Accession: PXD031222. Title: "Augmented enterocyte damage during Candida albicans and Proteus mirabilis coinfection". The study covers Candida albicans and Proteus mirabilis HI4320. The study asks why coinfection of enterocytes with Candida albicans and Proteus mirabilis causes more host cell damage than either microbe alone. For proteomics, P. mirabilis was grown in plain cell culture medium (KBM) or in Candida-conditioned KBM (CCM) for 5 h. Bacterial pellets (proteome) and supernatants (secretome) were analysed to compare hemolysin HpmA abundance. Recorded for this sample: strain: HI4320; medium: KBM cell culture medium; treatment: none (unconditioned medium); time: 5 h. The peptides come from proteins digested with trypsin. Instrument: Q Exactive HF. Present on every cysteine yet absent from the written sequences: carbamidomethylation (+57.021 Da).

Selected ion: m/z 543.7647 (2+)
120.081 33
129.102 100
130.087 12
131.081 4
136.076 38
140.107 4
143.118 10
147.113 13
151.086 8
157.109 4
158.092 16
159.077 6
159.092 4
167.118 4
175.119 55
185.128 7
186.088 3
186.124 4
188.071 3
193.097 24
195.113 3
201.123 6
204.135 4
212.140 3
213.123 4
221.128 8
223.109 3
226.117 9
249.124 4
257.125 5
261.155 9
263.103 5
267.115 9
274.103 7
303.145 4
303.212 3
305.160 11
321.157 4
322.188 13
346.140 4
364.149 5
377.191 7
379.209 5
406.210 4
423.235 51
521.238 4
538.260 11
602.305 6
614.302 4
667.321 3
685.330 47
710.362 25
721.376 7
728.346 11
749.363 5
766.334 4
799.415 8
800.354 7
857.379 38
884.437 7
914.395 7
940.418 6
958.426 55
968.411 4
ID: KTGDFDTFR
Estimated probability: 0.99
Not ruled out: none found
Modified residues: none
Formula: C48H71N13O16
Mass error: +0.6 ppm
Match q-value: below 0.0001
Species: Proteus mirabilis
Observed mass: 1085.515 Da
Peak annotations:
120.081 33 F immonium
129.102 100 unknown
130.087 12 unknown
131.081 4 internal TG-CO
136.076 38 unknown
140.107 4 unknown
143.118 10 unknown
147.113 13 unknown
151.086 8 unknown
157.109 4 y1-H2O
158.092 16 y1-NH3
159.077 6 internal TG
159.092 4 unknown
167.118 4 unknown
175.119 55 y1
185.128 7 unknown
186.088 3 unknown
186.124 4 unknown
188.071 3 unknown
193.097 24 unknown
195.113 3 unknown
201.123 6 unknown
204.135 4 unknown
212.140 3 b2-H2O
213.123 4 b2-NH3
221.128 8 internal TF-CO
223.109 3 unknown
226.117 9 unknown
249.124 4 internal TF
257.125 5 unknown
261.155 9 unknown
263.103 5 internal DF
267.115 9 unknown
274.103 7 internal TGD
303.145 4 unknown
303.212 3 unknown
305.160 11 y2-NH3
321.157 4 unknown
322.188 13 y2
346.140 4 internal FDT-H2O
364.149 5 internal FDT
377.191 7 unknown
379.209 5 unknown
406.210 4 y3-NH3
423.235 51 y3
521.238 4 y4-NH3
538.260 11 y4
602.305 6 unknown
614.302 4 unknown
667.321 3 y5-H2O
685.330 47 y5
710.362 25 unknown
721.376 7 unknown
728.346 11 unknown
749.363 5 unknown
766.334 4 unknown
799.415 8 unknown
800.354 7 y6
857.379 38 y7
884.437 7 unknown
914.395 7 unknown
940.418 6 y8-H2O
958.426 55 y8
968.411 4 unknown